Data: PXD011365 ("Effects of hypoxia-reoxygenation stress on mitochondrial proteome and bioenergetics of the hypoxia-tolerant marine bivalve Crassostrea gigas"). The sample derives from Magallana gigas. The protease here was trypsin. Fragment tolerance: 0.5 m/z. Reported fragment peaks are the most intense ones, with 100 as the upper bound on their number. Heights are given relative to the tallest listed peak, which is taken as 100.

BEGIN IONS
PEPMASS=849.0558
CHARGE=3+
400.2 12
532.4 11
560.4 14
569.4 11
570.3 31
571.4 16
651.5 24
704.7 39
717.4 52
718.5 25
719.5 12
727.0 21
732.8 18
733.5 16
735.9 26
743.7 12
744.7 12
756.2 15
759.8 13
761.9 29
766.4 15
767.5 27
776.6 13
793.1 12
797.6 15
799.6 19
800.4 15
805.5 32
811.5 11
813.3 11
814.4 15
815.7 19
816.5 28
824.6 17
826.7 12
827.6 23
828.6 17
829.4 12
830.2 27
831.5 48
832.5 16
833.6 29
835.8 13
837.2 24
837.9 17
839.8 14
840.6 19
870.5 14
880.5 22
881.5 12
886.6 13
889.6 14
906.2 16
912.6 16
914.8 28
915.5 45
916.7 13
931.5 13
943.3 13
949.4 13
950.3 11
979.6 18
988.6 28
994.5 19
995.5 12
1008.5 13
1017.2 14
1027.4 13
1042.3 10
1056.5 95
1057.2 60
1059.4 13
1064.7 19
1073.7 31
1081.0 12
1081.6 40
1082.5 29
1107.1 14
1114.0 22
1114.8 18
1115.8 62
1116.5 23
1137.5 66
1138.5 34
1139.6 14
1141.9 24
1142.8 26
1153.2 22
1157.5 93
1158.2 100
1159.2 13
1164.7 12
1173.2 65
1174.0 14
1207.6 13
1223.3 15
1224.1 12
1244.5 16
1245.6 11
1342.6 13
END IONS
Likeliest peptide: VTDPERLTDNC[Carbamidomethyl]YSNYFGLHMI [99%]
Mods: carbamidomethylation on C11
Intensity explained: 28%
Precursor neutral mass: 2544.146 Da
Stretches of unproven order: V1-T2, P4-L7, N10-C11, H19-M20
Fragment ions: {"y3": 400.2, "y5": 570.3, "b11^2": 651.5, "y6": 717.4, "y6 M+1": 718.5, "b12^2": 732.8, "y12^2": 759.8, "b20^3": 805.5, "b7": 811.5, "b14^2": 833.6, "y7": 880.5, "y7 M+1": 881.5, "b8": 912.6, "b16^2": 988.6, "y8": 994.5, "y8 M+1": 995.5, "b17^2": 1017.2, "b18^2": 1073.7, "y9": 1081.6, "y9 M+1": 1082.5, "y18^2": 1115.8, "y19^2": 1173.2, "b20^2": 1207.6, "y10": 1244.5, "y10 M+1": 1245.6}